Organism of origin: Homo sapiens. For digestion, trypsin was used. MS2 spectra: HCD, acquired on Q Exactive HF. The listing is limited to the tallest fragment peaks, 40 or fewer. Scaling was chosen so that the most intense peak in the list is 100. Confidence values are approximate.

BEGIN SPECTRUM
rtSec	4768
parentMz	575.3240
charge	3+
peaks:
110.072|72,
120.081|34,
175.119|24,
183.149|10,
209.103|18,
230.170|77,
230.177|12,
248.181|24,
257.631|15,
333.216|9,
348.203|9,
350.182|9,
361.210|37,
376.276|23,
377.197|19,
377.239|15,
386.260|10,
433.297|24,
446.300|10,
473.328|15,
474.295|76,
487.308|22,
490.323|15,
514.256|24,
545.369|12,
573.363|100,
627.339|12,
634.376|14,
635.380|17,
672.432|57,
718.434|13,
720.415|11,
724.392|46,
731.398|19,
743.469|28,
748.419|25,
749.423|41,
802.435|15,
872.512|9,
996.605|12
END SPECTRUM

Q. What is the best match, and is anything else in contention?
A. (tmt)-MLVVAEQPLHAMR
Match confidence: 0.99

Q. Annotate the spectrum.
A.
| m/z | ion |
|---|---|
| 175.119 | y1 |
| 377.197 | y3 |
| 514.256 | y4 |
| 257.631 | y4^2+ |
| 627.339 | y5 |
| 724.392 | y6 |
| 361.210 | b1 |
| 474.295 | b2 |
| 573.363 | b3 |
| 672.432 | b4 |
| 743.469 | b5 |
| 872.512 | b6 |
| 333.216 | a1 |
| 446.300 | a2 |
| 545.369 | a3 |
| 209.103 | int HA |
| 348.203 | int PLH |
| 110.072 | imm. H |
| 230.170 | intact tag |

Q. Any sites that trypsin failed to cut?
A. Zero.

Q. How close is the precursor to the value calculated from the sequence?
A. Error in ppm: +1.5 (calculated m/z 575.3231).